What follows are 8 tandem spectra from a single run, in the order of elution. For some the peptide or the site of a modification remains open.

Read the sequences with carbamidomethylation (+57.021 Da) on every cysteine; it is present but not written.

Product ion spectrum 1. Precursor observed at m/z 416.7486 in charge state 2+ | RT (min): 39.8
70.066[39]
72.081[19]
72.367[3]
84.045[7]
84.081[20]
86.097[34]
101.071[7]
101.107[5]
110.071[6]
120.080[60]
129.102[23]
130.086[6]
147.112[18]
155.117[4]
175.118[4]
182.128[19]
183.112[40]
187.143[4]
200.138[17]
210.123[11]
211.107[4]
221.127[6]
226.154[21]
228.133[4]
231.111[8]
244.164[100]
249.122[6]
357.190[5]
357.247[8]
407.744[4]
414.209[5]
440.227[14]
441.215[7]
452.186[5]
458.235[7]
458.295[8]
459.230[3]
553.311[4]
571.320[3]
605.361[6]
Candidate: QVFTIPK (99%)
Identified fragments:
- 147.112: y1
- 244.164: y2
- 357.247: y3
- 458.295: y4
- 605.361: y5
- 228.133: b2
- 129.102: y1-18
- 130.086: y1-17
- 226.154: y2-18
- 210.123: b2-18
- 211.107: b2-17
- 357.190: b3-18
- 458.235: b4-18
- 571.320: b5-18
- 101.071: a1
- 200.138: a2
- 407.744: precursor-18^2
- 221.127: internal FT-28
- 231.111: internal FT-18
- 249.122: internal FT
- 70.066: immonium P
- 72.081: immonium V
- 84.045: immonium Q-17
- 84.081: immonium K-17
- 86.097: immonium L/I
- 101.107: immonium K
- 120.080: immonium F

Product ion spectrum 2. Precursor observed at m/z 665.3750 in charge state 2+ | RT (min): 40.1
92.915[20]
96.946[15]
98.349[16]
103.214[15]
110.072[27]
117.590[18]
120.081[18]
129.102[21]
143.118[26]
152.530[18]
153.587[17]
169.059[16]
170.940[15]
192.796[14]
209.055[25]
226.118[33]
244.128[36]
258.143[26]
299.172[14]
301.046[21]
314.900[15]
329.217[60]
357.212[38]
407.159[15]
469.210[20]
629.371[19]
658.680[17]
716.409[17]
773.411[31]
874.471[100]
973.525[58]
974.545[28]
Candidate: VSGIVTGSGAAIAAR (90%)
Identified fragments:
- 629.371: y7
- 716.409: y8
- 874.471: y10
- 244.128: b3
- 357.212: b4
- 226.118: b3-18
- 329.217: a4
- 258.143: internal SGI

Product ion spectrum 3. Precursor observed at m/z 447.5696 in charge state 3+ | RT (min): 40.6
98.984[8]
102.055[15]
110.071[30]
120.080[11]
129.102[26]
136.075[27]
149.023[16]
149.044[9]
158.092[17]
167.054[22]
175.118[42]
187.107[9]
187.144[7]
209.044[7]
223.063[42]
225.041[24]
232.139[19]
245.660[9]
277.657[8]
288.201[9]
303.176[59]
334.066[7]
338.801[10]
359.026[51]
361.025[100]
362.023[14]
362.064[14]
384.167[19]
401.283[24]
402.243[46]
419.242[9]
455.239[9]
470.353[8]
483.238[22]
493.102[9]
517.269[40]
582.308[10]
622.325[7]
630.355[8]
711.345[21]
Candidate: M[Oxidation]VHVVELDVAGR (99%)
Identified fragments:
- 175.118: y1
- 232.139: y2
- 303.176: y3
- 402.243: y4
- 517.269: y5
- 630.355: y6
- 384.167: b3
- 483.238: b4
- 582.308: b5
- 711.345: b6
- 158.092: y1-17
- 455.239: a4
- 102.055: immonium E
- 110.071: immonium H

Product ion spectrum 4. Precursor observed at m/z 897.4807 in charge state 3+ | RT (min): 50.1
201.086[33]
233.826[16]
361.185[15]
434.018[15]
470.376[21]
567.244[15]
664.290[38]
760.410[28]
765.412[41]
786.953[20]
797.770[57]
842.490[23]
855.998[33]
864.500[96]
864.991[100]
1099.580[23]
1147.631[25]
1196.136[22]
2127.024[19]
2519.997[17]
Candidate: AEVPPPADADPSPLRPLAPAATPQRR (60%)
Identified fragments:
- 864.500: y16^2
- 1147.631: y22^2
- 1196.136: y23^2
- 797.770: y23^3
- 201.086: b2
- 855.998: y16-17^2
- 567.244: internal PPADAD

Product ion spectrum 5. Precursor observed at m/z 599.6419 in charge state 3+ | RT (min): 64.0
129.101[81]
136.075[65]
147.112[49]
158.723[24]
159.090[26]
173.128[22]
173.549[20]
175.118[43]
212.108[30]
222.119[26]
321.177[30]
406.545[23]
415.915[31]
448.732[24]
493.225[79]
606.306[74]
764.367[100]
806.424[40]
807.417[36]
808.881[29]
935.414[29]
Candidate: YFRPAEVQSLLGDSSK (90%)
Identified fragments:
- 147.112: y1
- 321.177: y3
- 493.225: y5
- 606.306: y6
- 806.424: y8
- 764.367: b6
- 129.101: y1-18
- 136.075: immonium Y

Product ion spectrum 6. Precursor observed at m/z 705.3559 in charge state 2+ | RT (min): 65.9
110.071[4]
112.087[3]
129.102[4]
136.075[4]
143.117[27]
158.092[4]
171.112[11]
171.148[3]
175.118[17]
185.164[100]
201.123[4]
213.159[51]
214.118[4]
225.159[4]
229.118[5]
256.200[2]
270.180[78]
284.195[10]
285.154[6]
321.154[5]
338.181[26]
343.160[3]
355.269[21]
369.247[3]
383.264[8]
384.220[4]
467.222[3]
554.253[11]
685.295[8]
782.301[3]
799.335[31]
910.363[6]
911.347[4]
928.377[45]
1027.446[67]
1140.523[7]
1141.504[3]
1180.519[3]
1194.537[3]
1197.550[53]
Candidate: VLGIVENMSEYR (99%)
Identified fragments:
- 175.118: y1
- 338.181: y2
- 467.222: y3
- 554.253: y4
- 685.295: y5
- 799.335: y6
- 928.377: y7
- 1027.446: y8
- 1140.523: y9
- 1197.550: y10
- 213.159: b2
- 270.180: b3
- 383.264: b4
- 158.092: y1-17
- 321.154: y2-17
- 910.363: y7-18
- 911.347: y7-17
- 1180.519: y10-17
- 185.164: a2
- 355.269: a4
- 143.117: internal LG-28
- 171.112: internal LG
- 201.123: internal VE-28
- 229.118: internal VE
- 284.195: internal LGI
- 343.160: internal VEN
- 112.087: immonium R-17
- 136.075: immonium Y

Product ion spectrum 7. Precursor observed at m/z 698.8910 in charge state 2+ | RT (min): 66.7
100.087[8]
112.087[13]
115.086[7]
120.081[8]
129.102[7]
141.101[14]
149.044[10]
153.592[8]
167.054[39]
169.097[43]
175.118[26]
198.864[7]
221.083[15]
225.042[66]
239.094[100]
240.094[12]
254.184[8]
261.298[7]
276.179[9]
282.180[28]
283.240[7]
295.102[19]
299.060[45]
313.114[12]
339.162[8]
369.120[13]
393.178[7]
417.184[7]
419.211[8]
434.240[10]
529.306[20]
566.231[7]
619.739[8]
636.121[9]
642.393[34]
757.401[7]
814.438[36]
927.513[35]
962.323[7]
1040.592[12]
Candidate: TSPAILGDLPASVR (90%)
Identified fragments:
- 175.118: y1
- 529.306: y5
- 642.393: y6
- 757.401: y7
- 814.438: y8
- 927.513: y9
- 1040.592: y10
- 339.162: b4-18
- 282.180: internal PAI
- 112.087: immonium R-17

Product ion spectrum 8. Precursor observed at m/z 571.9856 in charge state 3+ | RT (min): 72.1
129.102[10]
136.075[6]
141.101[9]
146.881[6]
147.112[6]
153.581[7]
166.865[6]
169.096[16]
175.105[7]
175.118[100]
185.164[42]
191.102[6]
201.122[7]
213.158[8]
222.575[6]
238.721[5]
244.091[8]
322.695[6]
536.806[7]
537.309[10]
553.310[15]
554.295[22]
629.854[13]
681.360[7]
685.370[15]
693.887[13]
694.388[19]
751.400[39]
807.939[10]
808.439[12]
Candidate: VLDQSVAEIVETVRR (90%)
Identified fragments:
- 175.118: y1
- 536.806: y9^2
- 629.854: y11^2
- 693.887: y12^2
- 751.400: y13^2
- 807.939: y14^2
- 213.158: b2
- 685.370: y12-17^2
- 185.164: a2
- 201.122: internal TV
- 244.091: internal DQ
- 537.309: y9^2+i
- 694.388: y12^2+i
- 808.439: y14^2+i

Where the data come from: This one is from Nitrospira moscoviensis. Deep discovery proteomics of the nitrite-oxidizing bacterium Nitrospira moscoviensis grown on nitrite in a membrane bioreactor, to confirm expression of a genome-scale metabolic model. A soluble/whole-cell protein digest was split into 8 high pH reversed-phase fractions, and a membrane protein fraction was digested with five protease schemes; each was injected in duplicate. Experimental condition: run type: fraction series; strain: M-1; genome: NZ_CP011801.1; material: cells; medium: NOB mineral salts medium with nitrite; setting: membrane bioreactor, steady state; extract: soluble protein fraction, high pH reversed-phase fractionated; fraction: high pH fraction 5. Peptides were generated by digestion with trypsin. Instrument of acquisition: Q Exactive.